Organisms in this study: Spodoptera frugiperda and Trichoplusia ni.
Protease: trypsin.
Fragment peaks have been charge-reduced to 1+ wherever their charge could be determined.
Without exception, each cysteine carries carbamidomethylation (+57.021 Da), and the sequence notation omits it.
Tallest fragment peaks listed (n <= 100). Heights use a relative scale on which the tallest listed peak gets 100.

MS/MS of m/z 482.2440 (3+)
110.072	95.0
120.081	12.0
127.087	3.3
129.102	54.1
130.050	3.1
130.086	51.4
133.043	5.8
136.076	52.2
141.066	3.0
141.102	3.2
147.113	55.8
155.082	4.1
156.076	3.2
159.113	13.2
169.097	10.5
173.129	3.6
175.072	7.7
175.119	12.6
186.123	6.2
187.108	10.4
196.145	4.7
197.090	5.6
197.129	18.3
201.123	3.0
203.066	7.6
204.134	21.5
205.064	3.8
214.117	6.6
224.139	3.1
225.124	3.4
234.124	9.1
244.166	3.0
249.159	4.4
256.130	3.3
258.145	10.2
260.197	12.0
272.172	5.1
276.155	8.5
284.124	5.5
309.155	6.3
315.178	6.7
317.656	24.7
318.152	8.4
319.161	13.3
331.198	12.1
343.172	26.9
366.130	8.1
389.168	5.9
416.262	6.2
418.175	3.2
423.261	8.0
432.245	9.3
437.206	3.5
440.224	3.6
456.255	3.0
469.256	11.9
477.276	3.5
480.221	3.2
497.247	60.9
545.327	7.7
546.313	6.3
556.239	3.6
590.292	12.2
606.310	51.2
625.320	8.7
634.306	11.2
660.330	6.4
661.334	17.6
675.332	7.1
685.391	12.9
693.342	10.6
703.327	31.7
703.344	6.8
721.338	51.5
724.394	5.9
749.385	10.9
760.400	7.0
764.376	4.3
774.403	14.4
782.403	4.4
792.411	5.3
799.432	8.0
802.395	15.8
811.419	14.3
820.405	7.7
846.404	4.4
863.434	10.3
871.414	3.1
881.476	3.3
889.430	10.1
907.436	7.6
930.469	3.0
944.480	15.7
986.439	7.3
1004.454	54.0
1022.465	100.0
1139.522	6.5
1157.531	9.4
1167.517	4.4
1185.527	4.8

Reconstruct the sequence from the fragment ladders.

Given a precursor m/z of 482.2440 and a charge of 3+, the neutral mass equals 1443.710 Da.

Starting from water plus a proton (19.018), the y series reads from the C-terminus:
y1 147.113: +128.095 = K
y2 260.197: +113.084 = L/I
y3 423.261: +163.064 = Y
y5 625.320: +202.059 = possibly A + M, or D + S
y6 724.394: +99.074 = V
y7 811.419: +87.025 = S
How far from the last y ion to MH+? 633.30 = an unassigned stretch

b ladder as read from the N-terminus, with a proton (1.007) as the base:
b ion 343.172: +342.165 = possibly R + W
b ion 440.224: +97.052 = P
b ion 497.247: +57.023 = G
b ion 634.306: +137.059 = H
b ion 721.338: +87.032 = S
b ion 820.405: +99.067 = V
b ion 907.436: +87.031 = S
b ion 1022.465: +115.029 = D
b ion 1185.527: +163.062 = Y
MH+ less water exceeds the last b ion by 241.18, corresponding to possibly K + L/I

These singly charged ions give only part of the sequence: [342.165]PGHSVSDYLK. Each L may be isoleucine.

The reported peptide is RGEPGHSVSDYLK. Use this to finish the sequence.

- RGE: calculated 342.165, observed 342.165
Total: 1443.711 Da calculated, 1443.710 Da from the precursor.

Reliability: near certain, 99%
Marked peaks: 110.072 = immonium H; 127.087 = int(PG-CO); 129.102 = y1-H2O; 130.086 = y1-NH3; 136.076 = immonium Y; 147.113 = y1; 155.082 = int(PG); 159.113 = int(SV-CO); 169.097 = int(SV-H2O); 175.072 = int(SD-CO); 187.108 = int(SV); 203.066 = int(SD); 260.197 = y2; 284.124 = int(GEP); 315.178 = a3; 317.656 = b6 2+; 343.172 = b3; 366.130 = int(SDY); 389.168 = int(SVSD); 423.261 = y3; 440.224 = b4; 480.221 = b5-NH3; 497.247 = b5; 606.310 = a6; 625.320 = y5; 634.306 = b6; 693.342 = a7; 703.327 = b7-H2O; 721.338 = b7; 724.394 = y6; 792.411 = a8; 802.395 = b8-H2O; 811.419 = y7; 820.405 = b8; 889.430 = b9-H2O; 907.436 = b9; 930.469 = y8-H2O; 1004.454 = b10-H2O; 1022.465 = b10; 1157.531 = a11; 1167.517 = b11-H2O; 1185.527 = b11